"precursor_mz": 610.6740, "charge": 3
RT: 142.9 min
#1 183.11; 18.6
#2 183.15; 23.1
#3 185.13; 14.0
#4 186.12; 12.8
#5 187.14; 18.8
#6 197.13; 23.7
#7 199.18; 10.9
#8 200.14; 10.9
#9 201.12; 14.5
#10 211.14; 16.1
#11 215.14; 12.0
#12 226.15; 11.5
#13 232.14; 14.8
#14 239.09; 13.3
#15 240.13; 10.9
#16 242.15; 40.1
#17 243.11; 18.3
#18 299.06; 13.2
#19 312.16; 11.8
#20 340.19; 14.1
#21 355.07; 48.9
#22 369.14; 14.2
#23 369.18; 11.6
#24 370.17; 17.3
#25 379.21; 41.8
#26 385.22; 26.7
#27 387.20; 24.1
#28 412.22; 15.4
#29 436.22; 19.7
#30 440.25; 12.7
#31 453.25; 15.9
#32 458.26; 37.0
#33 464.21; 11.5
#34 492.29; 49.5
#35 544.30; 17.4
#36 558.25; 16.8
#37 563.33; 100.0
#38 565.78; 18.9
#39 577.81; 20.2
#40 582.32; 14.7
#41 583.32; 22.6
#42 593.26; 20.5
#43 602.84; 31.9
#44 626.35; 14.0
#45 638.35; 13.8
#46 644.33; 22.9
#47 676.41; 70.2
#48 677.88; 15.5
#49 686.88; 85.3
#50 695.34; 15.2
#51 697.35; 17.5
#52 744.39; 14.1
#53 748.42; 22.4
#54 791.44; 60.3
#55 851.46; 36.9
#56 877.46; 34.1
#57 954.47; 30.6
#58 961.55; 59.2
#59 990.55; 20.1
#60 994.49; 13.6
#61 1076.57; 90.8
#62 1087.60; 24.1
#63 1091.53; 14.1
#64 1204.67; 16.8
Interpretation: KTLDPAKDGLDIALFGR (confidence 0.99)
Formula: C82H136N22O25; Calculated monoisotopic mass: 1829.0047 Da; Mass error: -2.5 ppm; Backbone bonds with an ion: 13 of 16; Protein match: CRISPR-associated protein, CT1975 family (CT1975, Q8KB23); Taxon: Chlorobaculum tepidum; Order not fixed by the main ion series: T2-L3, G9-L10, G16-R17
Peak assignments: 232.14 -> y2 +GR | 379.21 -> y3 +F | 492.29 -> y4 +L | 563.33 -> y5 +A | 676.41 -> y6 +I | 791.44 -> y7 +D | 961.55 -> y9 +GL | 1076.57 -> y10 +D | 1204.67 -> y11 +K | 602.84 -> y11++ | 638.35 -> y12++ +A | 686.88 -> y13++ +P | 744.39 -> y14++ +D | 851.46 -> y16++ +TL | 458.26 -> b4 | 626.35 -> b6 +PA | 577.81 -> b11++ | 677.88 -> y13-H2O++ | 440.25 -> b4-H2O | 185.13 -> int(IA) | 187.14 -> int(TL-CO) | 197.13 -> int(TL-H2O) | 200.14 -> int(AK) | 215.14 -> int(TL) | 412.22 -> int(DPAK) | 582.32 -> int(PAKDGL)
Another precursor seems to contribute: NQISDIAPLESLNSLSK (3+, m/z 610.33): 243.11 -> b2 | 558.25 -> b5 | 748.42 -> y7 | 877.46 -> y8 | 990.55 -> y9 | 1087.60 -> y10

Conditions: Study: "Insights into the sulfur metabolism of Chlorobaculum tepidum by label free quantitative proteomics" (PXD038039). Taxon: Chlorobaculum tepidum TLS. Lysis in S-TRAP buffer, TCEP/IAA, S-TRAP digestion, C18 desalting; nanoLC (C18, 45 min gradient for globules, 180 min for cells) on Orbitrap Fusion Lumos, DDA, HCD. Experimental condition: material: whole cell lysate; time: 20 hours post incubation. Proteins were subjected to digestion with trypsin. Which fragmentation method? HCD.